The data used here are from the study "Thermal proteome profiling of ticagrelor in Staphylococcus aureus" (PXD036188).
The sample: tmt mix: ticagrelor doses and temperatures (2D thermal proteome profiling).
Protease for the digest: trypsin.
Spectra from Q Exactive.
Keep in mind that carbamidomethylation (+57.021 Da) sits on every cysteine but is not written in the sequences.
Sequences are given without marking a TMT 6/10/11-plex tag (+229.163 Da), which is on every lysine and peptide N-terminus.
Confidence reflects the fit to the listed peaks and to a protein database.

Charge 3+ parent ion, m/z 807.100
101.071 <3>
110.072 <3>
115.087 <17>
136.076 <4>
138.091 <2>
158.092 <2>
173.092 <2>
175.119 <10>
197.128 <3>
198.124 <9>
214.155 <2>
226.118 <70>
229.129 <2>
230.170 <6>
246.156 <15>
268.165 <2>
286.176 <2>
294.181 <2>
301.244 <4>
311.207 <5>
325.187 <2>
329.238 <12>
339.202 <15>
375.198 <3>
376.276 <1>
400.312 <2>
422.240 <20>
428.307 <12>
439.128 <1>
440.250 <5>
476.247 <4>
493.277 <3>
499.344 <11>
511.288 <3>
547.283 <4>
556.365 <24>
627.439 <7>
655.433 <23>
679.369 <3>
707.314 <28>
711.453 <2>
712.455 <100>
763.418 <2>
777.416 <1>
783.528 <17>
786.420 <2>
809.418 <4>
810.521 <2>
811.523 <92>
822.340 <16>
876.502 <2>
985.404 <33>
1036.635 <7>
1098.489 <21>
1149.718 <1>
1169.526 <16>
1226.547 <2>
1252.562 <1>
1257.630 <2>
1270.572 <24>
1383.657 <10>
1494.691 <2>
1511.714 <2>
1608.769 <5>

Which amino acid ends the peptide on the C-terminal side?
Arginine, i.e. R.

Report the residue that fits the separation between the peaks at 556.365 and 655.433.
The distance between the peaks is 99.068, which fits the residue mass of valine (V), 99.068.

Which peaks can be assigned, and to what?
175.12 [y1] | 246.16 [y2] | 375.20 [y3] | 476.25 [y4] | 547.28 [y5] | 707.31 [y6] | 822.34 [y7] | 985.40 [y8] | 1098.49 [y9] | 1169.53 [y10] | 1270.57 [y11] | 1383.66 [y12] | 1511.71 [y13] | 1608.77 [y14] | 329.24 [b1] | 428.31 [b2] | 499.34 [b3] | 556.37 [b4] | 655.43 [b5] | 712.46 [b6] | 811.52 [b7] | 1036.64 [b9] | 1149.72 [b10] | 158.09 [y1-NH3] | 229.13 [y2-NH3] | 1252.56 [y11-H2O] | 1494.69 [y13-NH3] | 301.24 [a1] | 400.31 [a2] | 627.44 [a5] | 783.53 [a7] | 173.09 [int TA] | 197.13 [int VP] | 198.12 [int PQ-CO] | 226.12 [int PQ] | 268.17 [int ITA-H2O] | 286.18 [int ITA] | 325.19 [int VPQ] | 339.20 [int PQI] | 439.13 [int YDC] | 440.25 [int PQIT] | 511.29 [int PQITA] | 101.07 [immonium Q] | 136.08 [immonium Y] | 230.17 [whole tag]

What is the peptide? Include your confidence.
VVAGVGVPQITAIYDCATEAR [confident, 99%]